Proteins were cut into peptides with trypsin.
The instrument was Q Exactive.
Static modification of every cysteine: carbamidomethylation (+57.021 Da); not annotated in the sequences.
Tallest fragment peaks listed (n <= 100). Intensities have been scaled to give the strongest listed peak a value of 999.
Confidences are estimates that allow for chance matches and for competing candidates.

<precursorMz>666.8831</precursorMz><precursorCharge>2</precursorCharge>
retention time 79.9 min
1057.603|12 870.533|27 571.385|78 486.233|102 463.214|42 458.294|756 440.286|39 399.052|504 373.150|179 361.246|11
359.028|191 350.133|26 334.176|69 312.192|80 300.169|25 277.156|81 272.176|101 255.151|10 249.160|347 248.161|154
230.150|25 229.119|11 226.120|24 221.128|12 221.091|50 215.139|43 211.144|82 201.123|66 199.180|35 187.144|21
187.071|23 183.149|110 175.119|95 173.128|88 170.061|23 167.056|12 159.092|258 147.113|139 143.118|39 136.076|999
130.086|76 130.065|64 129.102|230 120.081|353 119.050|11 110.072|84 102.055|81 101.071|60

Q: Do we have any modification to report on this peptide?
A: No, there is none to report.

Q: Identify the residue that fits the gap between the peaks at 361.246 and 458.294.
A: The spacing of 97.048 matches proline (P), whose residue mass is 97.053.

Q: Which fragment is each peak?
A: {"147.11": "y_1", "248.16": "y_2", "361.25": "y_3", "458.29": "y_4", "571.39": "y_5", "870.53": "y_7", "277.16": "b_2", "334.18": "b_3", "463.21": "b_4", "129.10": "y_1-H2O", "130.09": "y_1-NH3", "230.15": "y_2-H2O", "440.29": "y_4-H2O", "249.16": "a_2", "183.15": "int IP-CO", "187.07": "int GE", "187.14": "int LT-CO", "211.14": "int IP", "215.14": "int LT", "221.09": "int YG", "272.18": "int WL-CO", "300.17": "int WL", "312.19": "int PLT", "350.13": "int YGE", "373.15": "int GEW", "486.23": "int GEWL", "102.06": "E immonium", "136.08": "Y immonium", "159.09": "W immonium"}

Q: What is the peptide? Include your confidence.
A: IYGEWLIPLTK [99%]